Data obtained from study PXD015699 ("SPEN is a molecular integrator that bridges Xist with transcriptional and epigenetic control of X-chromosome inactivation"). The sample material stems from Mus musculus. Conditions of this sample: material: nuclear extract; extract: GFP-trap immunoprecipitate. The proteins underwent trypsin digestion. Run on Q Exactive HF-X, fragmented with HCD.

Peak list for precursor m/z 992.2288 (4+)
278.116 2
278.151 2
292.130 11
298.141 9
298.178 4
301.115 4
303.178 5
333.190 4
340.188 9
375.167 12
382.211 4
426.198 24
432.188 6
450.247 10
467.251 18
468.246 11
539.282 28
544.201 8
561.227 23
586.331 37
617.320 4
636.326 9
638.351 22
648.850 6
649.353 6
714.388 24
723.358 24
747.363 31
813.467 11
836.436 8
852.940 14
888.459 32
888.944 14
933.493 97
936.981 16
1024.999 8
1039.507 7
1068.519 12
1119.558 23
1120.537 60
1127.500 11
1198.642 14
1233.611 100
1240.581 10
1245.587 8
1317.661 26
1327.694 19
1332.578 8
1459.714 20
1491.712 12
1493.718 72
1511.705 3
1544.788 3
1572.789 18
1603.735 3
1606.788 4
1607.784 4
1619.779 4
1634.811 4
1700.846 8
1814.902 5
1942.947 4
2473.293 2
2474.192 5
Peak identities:
m/z 303.178: y2
m/z 450.247: y3
m/z 636.326: y4
m/z 723.358: y5
m/z 836.436: y6
m/z 933.493: y7
m/z 467.251: y7++
m/z 1119.558: y9
m/z 1493.718: y12
m/z 747.363: y12++
m/z 1606.788: y13
m/z 1120.537: b10
m/z 1233.611: b11
m/z 617.320: b11++
m/z 1459.714: b13
m/z 1572.789: b14
m/z 1700.846: b15
m/z 1814.902: b16
m/z 1942.947: b18
m/z 1245.587: y22-NH3++
m/z 298.178: b3-H2O
m/z 278.116: int YN
m/z 301.115: int NGE
m/z 340.188: int LPE
m/z 375.167: int PYN
m/z 432.188: int PYNG
m/z 468.246: int PEIQ
m/z 561.227: int PYNGE
m/z 1607.784: y13 isotope
Rank 1: TITVRDTMSDLPEIQNGASNSEIPYNGEPLSWFQR
How sure: high
Modifications: none; Mass error: -1.0 ppm; Intensity explained: 59%; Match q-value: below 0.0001; From protein: DNA (cytosine-5)-methyltransferase 1 (Dnmt1, P13864); Position in protein: 1367-1401; Protein's organism: Mus musculus